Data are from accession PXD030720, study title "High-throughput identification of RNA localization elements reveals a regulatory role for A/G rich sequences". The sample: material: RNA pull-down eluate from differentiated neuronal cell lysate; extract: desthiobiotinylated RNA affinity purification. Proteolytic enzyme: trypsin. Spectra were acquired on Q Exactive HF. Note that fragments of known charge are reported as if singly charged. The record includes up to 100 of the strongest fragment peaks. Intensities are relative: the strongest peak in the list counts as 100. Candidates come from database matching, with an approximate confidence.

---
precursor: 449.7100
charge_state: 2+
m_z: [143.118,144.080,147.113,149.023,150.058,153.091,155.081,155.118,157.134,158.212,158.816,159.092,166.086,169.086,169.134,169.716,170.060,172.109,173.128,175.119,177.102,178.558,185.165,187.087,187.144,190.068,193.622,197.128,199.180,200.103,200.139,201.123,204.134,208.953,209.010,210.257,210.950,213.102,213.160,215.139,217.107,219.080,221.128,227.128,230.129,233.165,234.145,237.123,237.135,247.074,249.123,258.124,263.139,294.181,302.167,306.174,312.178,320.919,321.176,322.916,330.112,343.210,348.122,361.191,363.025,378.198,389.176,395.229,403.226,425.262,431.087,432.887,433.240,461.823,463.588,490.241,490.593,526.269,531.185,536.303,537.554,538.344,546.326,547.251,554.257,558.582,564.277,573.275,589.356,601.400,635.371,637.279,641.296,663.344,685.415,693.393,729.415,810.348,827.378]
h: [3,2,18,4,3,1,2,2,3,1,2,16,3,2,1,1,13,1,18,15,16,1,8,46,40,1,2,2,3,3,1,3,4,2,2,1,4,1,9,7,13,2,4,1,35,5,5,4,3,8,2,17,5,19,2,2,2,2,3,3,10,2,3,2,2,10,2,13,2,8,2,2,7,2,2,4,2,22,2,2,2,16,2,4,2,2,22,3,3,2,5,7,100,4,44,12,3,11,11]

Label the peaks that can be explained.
{"147.113": "y1 +K", "294.181": "y2 +F", "395.229": "y3 +T", "526.269": "y4 +M", "641.296": "y5 +D", "827.378": "y6 +W", "258.124": "b2 +AW", "378.198": "y3-NH3", "810.348": "y6-NH3", "230.129": "a2", "330.112": "int(DMT-H2O)", "348.122": "int(DMT)", "159.092": "Imm-W"}

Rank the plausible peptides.
AWDMTFK (confident)

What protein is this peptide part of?
NACHT, LRR and PYD domains-containing protein 4C (Nlrp4c, Q3TKR3), residues 67 to 73; the same sequence is also encoded elsewhere (other genes: 1).

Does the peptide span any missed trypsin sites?
No, none.

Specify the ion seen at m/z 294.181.
m/z 294.181: y2, the last 2 residues (FK), charge 1+.